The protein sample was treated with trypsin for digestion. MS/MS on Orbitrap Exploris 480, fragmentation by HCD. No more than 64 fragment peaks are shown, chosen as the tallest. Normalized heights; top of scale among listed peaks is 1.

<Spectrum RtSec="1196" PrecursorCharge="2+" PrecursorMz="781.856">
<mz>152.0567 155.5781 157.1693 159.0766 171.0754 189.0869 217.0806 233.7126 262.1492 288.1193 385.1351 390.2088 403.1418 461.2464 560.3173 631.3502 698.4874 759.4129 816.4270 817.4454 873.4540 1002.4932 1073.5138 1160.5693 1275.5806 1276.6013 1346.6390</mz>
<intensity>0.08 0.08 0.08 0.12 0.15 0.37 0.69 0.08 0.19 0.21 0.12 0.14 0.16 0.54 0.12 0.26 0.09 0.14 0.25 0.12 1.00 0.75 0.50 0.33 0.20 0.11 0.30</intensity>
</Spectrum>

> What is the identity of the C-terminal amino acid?
R (arginine).

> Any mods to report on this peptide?
Negative.

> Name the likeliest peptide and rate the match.
SEADSAEGGQAVAQSR (high, 99%)

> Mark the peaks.
y2 = 262.1492, y3 = 390.2088, y4 = 461.2464, y5 = 560.3173, y6 = 631.3502, y7 = 759.4129, y8 = 816.4270, y9 = 873.4540, y10 = 1002.4932, y11 = 1073.5138, y12 = 1160.5693, y13 = 1275.5806, y14 = 1346.6390, b2 = 217.0806, b3 = 288.1193, b4 = 403.1418, b4-H2O = 385.1351, a2 = 189.0869, internal SA = 159.0766